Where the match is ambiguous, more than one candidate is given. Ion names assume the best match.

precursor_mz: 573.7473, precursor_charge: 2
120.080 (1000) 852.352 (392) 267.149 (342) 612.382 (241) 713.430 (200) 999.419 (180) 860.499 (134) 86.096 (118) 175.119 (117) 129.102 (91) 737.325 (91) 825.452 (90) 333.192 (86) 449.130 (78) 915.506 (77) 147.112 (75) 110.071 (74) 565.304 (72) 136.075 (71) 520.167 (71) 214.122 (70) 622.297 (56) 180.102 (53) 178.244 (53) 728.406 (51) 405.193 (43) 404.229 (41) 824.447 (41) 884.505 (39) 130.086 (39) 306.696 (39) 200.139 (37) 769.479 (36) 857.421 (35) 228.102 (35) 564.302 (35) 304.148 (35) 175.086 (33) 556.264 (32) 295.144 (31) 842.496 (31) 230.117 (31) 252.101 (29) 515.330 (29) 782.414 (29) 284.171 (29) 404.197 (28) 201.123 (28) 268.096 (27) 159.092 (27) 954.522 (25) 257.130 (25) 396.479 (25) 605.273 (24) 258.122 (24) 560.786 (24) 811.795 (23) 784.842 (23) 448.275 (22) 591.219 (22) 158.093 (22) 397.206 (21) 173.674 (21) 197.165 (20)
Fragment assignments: 147.112 y1 +K, 333.192 y2 +W, 404.229 y3 +A, 622.297 y4 +W(+31.99), 737.325 y5 +D, 852.352 y6 +D, 999.419 y7 +F, 295.144 b2 +FF, 129.102 y1-H2O, 130.086 y1-NH3, 605.273 y4-NH3, 267.149 a2, 258.122 internal-AW, 449.130 internal-DDW(+31.99), 520.167 internal-DDW(+31.99)A, 591.219 internal-DW(+31.99)AW, 120.080 immonium F, 159.092 immonium W
Peptide matches: {"FFDDW(+31.99)AWK": 0.90}
Elemental formula: C57H67N11O15
Theoretical neutral mass: 1145.4818 Da
Mass error: -1.5 ppm
Intensity explained: 53%

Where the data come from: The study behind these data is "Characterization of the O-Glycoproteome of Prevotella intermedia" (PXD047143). Species: Prevotella intermedia ATCC 25611 = DSM 20706. Sample conditions: strain: ATCC 25611. The proteins were cleaved with trypsin. The instrument used was Orbitrap Fusion Lumos.